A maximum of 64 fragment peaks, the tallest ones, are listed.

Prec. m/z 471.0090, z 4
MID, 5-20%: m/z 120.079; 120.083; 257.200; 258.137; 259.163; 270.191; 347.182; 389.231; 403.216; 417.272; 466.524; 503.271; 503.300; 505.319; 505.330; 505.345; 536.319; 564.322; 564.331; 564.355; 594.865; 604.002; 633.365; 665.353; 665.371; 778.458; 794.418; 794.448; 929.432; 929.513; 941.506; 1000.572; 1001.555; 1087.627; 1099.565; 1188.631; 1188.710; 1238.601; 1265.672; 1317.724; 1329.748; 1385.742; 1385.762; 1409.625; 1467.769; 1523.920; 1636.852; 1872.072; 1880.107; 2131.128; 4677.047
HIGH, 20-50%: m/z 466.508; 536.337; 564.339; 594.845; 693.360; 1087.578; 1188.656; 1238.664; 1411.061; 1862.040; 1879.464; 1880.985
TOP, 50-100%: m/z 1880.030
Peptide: IRFFETSAKANINIEK - 0.90
Mods: none | Elemental formula: C85H137N23O25 | Precursor mass error: -4.6 ppm | Share of listed intensity explained: 32% | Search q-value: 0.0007 | Protein's organism: Homo sapiens | Observed mass: 1880.007 Da
Ions assigned: y3 389.23 | y4 503.27 | y8 929.51 | y9 1000.57 | y10 1087.63 | y11 1188.66 | y11^2 594.85 | y12 1317.72 | b2 270.19 | b3 417.27 | b4 564.33 | b5 693.36 | b5^2 347.18 | b6 794.42 | b11 1265.67 | y2-18 258.14 | b14-18^2 794.45 | a4 536.34 | a5 665.37 | parent-18^4 466.51 | imm(F) 120.08

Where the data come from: The analysed material came from Homo sapiens. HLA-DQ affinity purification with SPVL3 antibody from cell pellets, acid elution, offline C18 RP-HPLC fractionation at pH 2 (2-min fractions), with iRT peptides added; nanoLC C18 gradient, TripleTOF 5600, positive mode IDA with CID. Experimental condition: run type: fraction series; strain: IHW09075; material: HLA-homozygous B lymphoblastoid cells; medium: RPMI with 15% fetal bovine serum and sodium pyruvate; extract: HLA-DQ-bound peptides (SPVL3 antibody affinity eluate); fraction: RP-HPLC fraction 21. The peptides under study were measured in the absence of a protease digestion step. The measurements were made on TripleTOF 5600.